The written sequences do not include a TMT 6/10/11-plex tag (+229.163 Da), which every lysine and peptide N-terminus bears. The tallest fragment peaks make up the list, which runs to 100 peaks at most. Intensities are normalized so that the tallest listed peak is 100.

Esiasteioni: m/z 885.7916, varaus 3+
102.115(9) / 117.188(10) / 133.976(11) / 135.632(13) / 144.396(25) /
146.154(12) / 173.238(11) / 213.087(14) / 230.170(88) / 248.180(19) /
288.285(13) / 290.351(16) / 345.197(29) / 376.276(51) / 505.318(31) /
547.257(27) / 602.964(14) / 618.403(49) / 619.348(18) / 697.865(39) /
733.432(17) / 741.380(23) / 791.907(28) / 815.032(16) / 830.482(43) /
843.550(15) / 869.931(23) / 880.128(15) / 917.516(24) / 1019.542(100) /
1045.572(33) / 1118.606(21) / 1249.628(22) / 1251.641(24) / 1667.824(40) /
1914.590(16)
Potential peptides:
1. DSDKDVFESEGASPDLEK - 0.99
Modified residues: only the fixed ones | Monoisotopic mass: 2654.3532 Da | Mass error: -0.1 ppm | Explained intensity: 68% | Cleavages seen: 14 of 17 | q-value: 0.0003 | Observed mass: 2654.353 Da
Ions assigned: y1 = 376.28, y2 = 505.32, y3 = 618.40, y4 = 733.43, y5 = 830.48, y6 = 917.52, y8 = 1045.57, b1 = 345.20, b3 = 547.26, b5 = 1019.54, b6 = 1118.61, b8++ = 697.87, b9++ = 741.38, b11 = 1667.82, b12++ = 869.93, int PD = 213.09, cleaved tag = 230.17

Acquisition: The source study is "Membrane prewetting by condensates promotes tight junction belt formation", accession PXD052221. Origin (species): Canis lupus familiaris. Recorded for this sample: strain: MDCK-II. Proteolysis: trypsin. Mass spectrometer: Orbitrap Fusion Lumos.